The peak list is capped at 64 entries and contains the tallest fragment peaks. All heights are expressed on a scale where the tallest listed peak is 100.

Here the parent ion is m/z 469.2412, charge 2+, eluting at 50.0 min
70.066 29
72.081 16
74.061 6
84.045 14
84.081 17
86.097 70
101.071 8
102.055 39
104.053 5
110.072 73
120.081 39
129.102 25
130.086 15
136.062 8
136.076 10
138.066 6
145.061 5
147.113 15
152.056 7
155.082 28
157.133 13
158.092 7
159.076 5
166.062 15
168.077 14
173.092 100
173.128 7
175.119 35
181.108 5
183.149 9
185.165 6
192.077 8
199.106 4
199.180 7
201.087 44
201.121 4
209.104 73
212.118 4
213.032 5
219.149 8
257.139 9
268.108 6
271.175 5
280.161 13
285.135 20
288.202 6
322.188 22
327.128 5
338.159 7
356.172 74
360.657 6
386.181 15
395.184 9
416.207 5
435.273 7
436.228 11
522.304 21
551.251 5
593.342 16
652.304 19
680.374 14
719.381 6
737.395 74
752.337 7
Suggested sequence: AEGSASFLR
Certainty: 99%
Runners-up: -
Modified residues: none | Formula: C40H64N12O14 | Matched intensity: 42% | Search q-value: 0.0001 | Source protein: AO13 ankyrin (unc-44, Q17343) | Location: 31-39 | Taxon: Caenorhabditis elegans | Observed mass: 936.468 Da
Fragment matches: 173.092: a2, 737.395: y7, 86.097: L/I immonium, 201.087: b2, 120.081: F immonium, 102.055: E immonium, 175.119: y1, 522.304: y4, 593.342: y5, 84.045: E-H2O immonium, 680.374: y6, 158.092: y1-NH3, 435.273: y3, 719.381: y7-H2O, 288.202: y2, 327.128: b4-H2O, 271.175: y2-NH3

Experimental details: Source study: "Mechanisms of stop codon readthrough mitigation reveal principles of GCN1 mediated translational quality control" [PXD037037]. The study covers Caenorhabditis elegans and Homo sapiens. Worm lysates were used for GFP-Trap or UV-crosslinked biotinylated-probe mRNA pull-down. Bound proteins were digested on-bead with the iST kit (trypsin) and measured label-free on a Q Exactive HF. Digestion: trypsin. The measurements used Q Exactive HF as the mass spectrometer and HCD for fragmentation.